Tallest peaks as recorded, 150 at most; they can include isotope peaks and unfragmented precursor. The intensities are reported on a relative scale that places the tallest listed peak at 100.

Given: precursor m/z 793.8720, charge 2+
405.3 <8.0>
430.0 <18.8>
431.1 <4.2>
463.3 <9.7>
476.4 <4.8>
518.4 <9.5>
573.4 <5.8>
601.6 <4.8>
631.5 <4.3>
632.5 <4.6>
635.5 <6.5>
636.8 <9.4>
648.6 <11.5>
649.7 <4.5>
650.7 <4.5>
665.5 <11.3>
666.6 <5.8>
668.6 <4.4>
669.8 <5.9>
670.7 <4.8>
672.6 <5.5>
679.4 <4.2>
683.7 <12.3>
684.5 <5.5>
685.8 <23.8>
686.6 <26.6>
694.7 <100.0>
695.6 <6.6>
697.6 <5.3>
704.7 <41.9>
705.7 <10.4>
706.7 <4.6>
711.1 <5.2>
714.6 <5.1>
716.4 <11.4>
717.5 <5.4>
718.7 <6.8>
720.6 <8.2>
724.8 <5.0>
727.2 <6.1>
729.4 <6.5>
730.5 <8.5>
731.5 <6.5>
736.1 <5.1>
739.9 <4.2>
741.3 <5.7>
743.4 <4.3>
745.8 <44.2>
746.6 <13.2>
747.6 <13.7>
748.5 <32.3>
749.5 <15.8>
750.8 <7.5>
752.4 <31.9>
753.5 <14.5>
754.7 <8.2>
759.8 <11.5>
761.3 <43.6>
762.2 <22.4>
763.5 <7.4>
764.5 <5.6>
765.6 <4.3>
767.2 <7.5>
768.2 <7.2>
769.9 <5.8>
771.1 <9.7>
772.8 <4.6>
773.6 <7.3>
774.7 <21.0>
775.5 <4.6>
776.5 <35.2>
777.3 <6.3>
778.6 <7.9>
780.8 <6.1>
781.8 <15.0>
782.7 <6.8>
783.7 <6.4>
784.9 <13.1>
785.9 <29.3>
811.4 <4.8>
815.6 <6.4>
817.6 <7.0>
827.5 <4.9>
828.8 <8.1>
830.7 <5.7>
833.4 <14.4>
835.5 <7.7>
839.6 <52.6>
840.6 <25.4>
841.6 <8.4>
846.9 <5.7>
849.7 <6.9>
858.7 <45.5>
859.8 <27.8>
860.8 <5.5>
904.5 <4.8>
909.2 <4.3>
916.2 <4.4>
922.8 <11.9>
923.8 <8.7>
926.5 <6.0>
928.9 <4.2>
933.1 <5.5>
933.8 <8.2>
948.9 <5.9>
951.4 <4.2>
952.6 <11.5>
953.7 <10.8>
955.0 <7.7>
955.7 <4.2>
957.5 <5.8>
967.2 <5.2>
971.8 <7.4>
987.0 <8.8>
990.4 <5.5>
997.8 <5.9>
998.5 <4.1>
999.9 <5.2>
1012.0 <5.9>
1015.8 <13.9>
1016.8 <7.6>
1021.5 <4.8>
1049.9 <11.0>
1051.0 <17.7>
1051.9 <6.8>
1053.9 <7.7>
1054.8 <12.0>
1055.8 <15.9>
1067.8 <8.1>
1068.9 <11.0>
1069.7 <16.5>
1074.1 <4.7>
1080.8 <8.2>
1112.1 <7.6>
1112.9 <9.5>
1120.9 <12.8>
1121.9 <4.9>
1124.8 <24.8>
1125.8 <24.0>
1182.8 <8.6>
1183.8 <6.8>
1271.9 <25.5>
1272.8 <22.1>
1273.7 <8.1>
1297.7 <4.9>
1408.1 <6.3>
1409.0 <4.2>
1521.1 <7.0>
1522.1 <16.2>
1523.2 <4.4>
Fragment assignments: 405.3 y3, 463.3 b4, 518.4 y4, 635.5 b6, 636.8 y11^2, 665.5 y5, 666.6 y5+i, 730.5 b7-H2O, 748.5 b7, 749.5 b7+i, 752.4 y6, 753.5 y6+i, 784.9 p-H2O^2, 817.6 b8-H2O, 835.5 b8, 839.6 y7, 840.6 y7+i, 904.5 b9-H2O, 952.6 y8, 1067.8 y9, 1069.7 b10, 1124.8 y10, 1182.8 b11, 1183.8 b11+i, 1271.9 y11, 1272.8 y11+i, 1297.7 b12
First choice: SEVFGDISSFLDDR
Estimated probability: 99%
Formula: C69H103N17O26
Theoretical neutral mass: 1585.7260 Da
Source protein: adenylate kinase (SELMODRAFT_270406, D8QYR9)

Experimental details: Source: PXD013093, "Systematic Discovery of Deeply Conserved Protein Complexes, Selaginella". Organism(s): Selaginella moellendorffii. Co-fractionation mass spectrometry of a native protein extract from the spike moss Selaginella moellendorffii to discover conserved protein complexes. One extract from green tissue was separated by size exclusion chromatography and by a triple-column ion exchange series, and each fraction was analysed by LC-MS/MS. Conditions of this sample: run type: fraction series; material: green tissue; extract: native protein extract, size exclusion chromatography; fraction: SEC fraction 12. Proteins were cut into peptides with trypsin. Spectra from Orbitrap Fusion Lumos. Fragment m/z values are accurate only to about 0.5.